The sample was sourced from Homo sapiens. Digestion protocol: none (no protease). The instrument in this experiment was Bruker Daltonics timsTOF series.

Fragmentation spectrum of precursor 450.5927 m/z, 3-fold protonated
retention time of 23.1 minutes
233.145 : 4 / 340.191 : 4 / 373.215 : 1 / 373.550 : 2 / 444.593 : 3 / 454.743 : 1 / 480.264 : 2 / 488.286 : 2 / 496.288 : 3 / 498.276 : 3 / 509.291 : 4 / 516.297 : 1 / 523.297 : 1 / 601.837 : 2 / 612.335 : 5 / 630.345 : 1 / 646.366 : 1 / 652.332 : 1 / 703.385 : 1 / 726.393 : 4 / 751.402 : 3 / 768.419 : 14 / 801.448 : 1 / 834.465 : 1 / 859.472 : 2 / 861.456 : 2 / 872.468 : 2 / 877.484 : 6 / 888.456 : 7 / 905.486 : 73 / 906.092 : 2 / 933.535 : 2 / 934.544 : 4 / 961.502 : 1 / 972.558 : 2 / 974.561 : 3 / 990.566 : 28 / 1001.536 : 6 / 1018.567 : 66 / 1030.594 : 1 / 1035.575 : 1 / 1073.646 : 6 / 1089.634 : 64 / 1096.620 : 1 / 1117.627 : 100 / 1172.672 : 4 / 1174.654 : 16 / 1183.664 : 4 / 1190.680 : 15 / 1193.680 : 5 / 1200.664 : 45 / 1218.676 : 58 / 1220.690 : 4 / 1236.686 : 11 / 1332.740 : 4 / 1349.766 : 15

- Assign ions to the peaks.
  y2 +TL 233.145
y9 1096.620
y10 +P 1193.680
b4 498.276
b5 +N 612.335
b6 +R 768.419
b7 +H 905.486
b8 +I 1018.567
b9 +V 1117.627
b10 +T 1218.676
y7-H2O 834.465
b4-H2O 480.264
b6-NH3 751.402
b7-NH3 888.456
b8-NH3 1001.536
b10-H2O 1200.664
a7 877.484
a8 990.566
a9 1089.634
a10 1190.680
prec-H2O 3+ 444.593
prec 1349.766
PFNRH internal 652.332

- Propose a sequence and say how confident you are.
  1. RPPFNRHIVTL: firm, 99%